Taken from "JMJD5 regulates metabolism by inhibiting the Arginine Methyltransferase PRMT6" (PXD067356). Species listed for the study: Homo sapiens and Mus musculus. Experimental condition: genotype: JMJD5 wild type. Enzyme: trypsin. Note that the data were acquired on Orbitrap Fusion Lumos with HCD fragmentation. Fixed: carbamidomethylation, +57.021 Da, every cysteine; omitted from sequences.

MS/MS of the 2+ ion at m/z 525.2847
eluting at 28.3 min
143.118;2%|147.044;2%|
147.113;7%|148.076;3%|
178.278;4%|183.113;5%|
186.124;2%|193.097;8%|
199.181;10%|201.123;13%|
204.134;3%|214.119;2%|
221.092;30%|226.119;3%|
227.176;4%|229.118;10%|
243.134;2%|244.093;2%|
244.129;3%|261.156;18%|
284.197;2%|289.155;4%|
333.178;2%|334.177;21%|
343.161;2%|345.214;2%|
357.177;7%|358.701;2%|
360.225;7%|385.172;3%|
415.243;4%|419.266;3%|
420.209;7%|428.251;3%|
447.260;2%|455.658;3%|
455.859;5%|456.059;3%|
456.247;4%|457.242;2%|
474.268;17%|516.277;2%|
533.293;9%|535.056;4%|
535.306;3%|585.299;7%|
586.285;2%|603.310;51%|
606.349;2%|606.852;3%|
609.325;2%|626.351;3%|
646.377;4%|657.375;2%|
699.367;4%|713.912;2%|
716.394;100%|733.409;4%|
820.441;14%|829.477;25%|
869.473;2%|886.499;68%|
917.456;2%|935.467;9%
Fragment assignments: y1+ (147.113), y2+ (261.156), y3+ (360.225), y4+ (474.268), y5+ (603.310), y6+ (716.394), y6++ (358.701), y7+ (829.477), y7++ (415.243), y8+ (886.499), b2+ (221.092), b3+ (334.177), b4+ (447.260), y2-NH3+ (244.129), y4-NH3+ (457.242), y5-H2O+ (585.299), y5-NH3+ (586.285), y6-NH3+ (699.367), y8-NH3+ (869.473), a2+ (193.097), a4+ (419.266), precursor-H2O++ (516.277), NV-CO internal (186.124), II-CO internal (199.181), NV internal (214.119), II internal (227.176), IE internal (243.134), EN internal (244.093), GII internal (284.197), ENV internal (343.161), IEN internal (357.177), IENV internal (456.247)
Peptide matches: {"YGIIENVNK": 0.99}
Precursor mass error: -0.4 ppm; Backbone bonds with an ion: 8 of 8; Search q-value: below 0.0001; Measured neutral mass: 1048.555 Da; Residues whose order the peaks leave open: none